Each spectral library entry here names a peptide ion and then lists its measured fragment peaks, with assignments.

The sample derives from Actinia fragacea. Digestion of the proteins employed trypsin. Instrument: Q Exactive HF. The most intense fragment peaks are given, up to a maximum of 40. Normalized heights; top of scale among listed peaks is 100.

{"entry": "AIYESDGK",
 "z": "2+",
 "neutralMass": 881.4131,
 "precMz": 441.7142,
 "m_z": [102.055,110.071,120.081,129.102,130.086,133.043,136.075,147.112,157.097,157.133,173.128,175.119,185.128,186.123,187.107,199.107,204.134,211.099,227.102,265.118,293.112,319.160,388.181,400.228,406.192,434.235,482.233,482.270,517.222,528.287,535.234,611.275,611.810,622.257,633.316,657.329,668.367,698.297,726.301,786.371],
 "y": [6,15,17,50,8,5,39,16,7,100,5,18,17,4,17,12,28,4,7,10,12,8,5,5,36,5,7,9,7,10,20,5,4,5,5,17,5,75,17,19],
 "annotation": ["E immonium","","","y1-H2O","y1-NH3","","Y immonium","y1","","a2","","","b2","y2-H2O","y2-NH3","","y2","","","internal YE-CO","internal YE","y3","y4-H2O","","y4","","","","y5-H2O","","y5","","","","","","","y6","",""]}
Reliability: confident

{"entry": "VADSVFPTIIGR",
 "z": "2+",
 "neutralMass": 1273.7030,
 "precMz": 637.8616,
 "m_z": [102.055,104.053,120.081,129.102,130.065,130.086,136.076,143.118,147.113,159.091,159.112,171.112,175.119,183.113,185.164,187.071,201.123,210.296,210.308,215.139,228.134,229.118,279.133,290.112,303.790,318.108,355.160,390.202,622.274,643.381,656.407,735.335,770.349,803.476,902.539,944.303,949.311,956.426,989.580,1104.596],
 "y": [16,14,62,30,26,20,70,35,26,37,15,25,46,18,14,15,37,19,64,18,25,21,14,19,17,17,30,21,23,15,75,14,17,100,16,15,16,31,22,29],
 "annotation": ["","","F immonium","","","","","a2","","","","b2","y1","","","","","","","","","","","","","","b4-H2O","","","","y6","","","y7","y8","","","","y9","y10"]}
Reliability: confident

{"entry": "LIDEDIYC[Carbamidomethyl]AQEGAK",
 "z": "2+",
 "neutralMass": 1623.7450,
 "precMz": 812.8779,
 "m_z": [129.102,130.086,133.042,136.075,147.112,185.164,199.180,213.159,217.082,218.059,227.175,229.117,245.076,260.196,275.171,294.180,317.127,342.201,358.159,360.102,386.201,404.213,445.191,472.275,473.186,515.245,532.272,563.317,586.271,603.308,763.337,926.400,936.427,1039.484,1096.462,1154.511,1195.528,1283.553,1398.581,1412.583],
 "y": [6,6,6,7,11,26,100,11,5,6,34,8,14,6,12,6,8,24,6,30,5,15,6,7,20,7,9,5,22,18,36,79,5,25,21,27,10,13,62,21],
 "annotation": ["y1-H2O","y1-NH3","C(cam) immonium","Y immonium","y1","","a2","","internal DE-CO","","b2","internal ID","internal DE","","y3","","","b3","internal IDE","internal DED","y4-H2O","y4","","","internal IDED","y5-NH3","y5","","b5","y6","y7","y8","","y9","","y10","","y11","y12",""]}
Reliability: confident